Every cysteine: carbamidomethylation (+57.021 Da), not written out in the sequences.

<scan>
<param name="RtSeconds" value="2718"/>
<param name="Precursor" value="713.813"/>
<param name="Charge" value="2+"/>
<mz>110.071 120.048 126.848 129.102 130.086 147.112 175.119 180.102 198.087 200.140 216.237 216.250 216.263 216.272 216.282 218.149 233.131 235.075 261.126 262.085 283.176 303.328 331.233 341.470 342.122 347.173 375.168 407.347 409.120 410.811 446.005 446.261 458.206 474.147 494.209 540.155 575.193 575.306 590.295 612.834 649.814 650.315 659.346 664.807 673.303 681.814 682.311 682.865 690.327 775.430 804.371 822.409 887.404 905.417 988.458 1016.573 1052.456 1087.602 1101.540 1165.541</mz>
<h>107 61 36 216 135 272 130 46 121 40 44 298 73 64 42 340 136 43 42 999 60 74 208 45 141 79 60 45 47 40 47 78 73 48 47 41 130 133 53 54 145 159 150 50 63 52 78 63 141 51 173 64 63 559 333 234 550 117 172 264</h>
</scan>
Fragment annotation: 262.085 b3; 905.417 y8; 1052.456 y9; 218.149 y2; 988.458 y9-CH4SO; 147.112 y1; 1165.541 y10; 129.102 y1-H2O; 331.233 y3; 804.371 y7; 1101.540 y10-CH4SO; 690.327 y6; 233.131 internal M(+15.99)I-CO; 130.086 y1-NH3; 575.306 y5; 198.087 b3-CH4SO; 347.173 a4; 446.261 y4; 682.311 parent-CH4SO++ isotope; 458.206 b5-CH4SO; 887.404 y8-H2O; 673.303 y6-NH3; 375.168 b4; 681.814 parent-CH4SO++; 474.147 internal NDED; 261.126 internal M(+15.99)I; 200.140 y2-H2O
Candidate: GGM(+15.99)IM(+15.99)TNDEDIAK
Chance of being right: 99%
Runners-up: nothing close
Mods: oxidation on M3 and oxidation on M5
Formula: C56H95N15O24S2
Bond coverage: 10 of 12
Neutral mass: 1425.611 Da
Order taken from the database: G1-M3

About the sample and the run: Proteins extracted in Laemmli buffer with DTT, sonication, 95 °C, then urea; SDS-PAGE in-gel tryptic digest; label-free nanoLC-MS/MS on C18 with Q Exactive HF, data-dependent top-20 HCD; X!Tandem search against metagenomes. enzyme=trypsin.